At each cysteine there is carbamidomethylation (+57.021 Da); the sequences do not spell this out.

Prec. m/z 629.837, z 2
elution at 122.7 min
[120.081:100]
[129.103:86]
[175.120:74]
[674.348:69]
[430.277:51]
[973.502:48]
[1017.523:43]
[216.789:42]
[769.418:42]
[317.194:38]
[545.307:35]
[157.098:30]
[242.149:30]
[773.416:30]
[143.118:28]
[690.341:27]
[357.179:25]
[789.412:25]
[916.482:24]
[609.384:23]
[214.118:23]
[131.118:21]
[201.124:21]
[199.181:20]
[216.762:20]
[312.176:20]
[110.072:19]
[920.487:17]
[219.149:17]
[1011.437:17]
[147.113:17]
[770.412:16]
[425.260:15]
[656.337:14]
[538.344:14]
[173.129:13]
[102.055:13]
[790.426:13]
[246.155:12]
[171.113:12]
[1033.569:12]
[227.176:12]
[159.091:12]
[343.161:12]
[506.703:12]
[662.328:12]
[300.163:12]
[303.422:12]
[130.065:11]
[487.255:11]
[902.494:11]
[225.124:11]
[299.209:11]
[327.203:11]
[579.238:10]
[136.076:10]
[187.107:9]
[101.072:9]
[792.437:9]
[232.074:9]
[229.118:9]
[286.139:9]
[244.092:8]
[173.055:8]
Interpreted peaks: y1 +R 175.120, y6 690.341, y7 +V 789.412, y8 +I 902.494, y9 +D 1017.523, b2 +LQ 242.149, b3 +D 357.179, b2-NH3 225.124, Imm-Q 101.072, Imm-E 102.055
Rank 1: LQDIVSALEDR, near certain
Mods: none; Theoretical neutral mass: 1257.6565 Da; Backbone bonds with an ion: 5 of 10; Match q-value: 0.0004; Protein: Inositol 1,4,5-trisphosphate-gated calcium channel ITPR1 (ITPR1, Q14643); Location: 1613-1623; Species: Homo sapiens; Measured neutral mass: 1257.659 Da; Order taken from the database: L1-Q2, S6-D10

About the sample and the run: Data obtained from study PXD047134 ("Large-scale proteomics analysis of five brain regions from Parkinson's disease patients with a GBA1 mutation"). Sampled organism(s): Homo sapiens. The digest was prepared with trypsin. The spectra come from Q Exactive HF, and fragmentation was by HCD.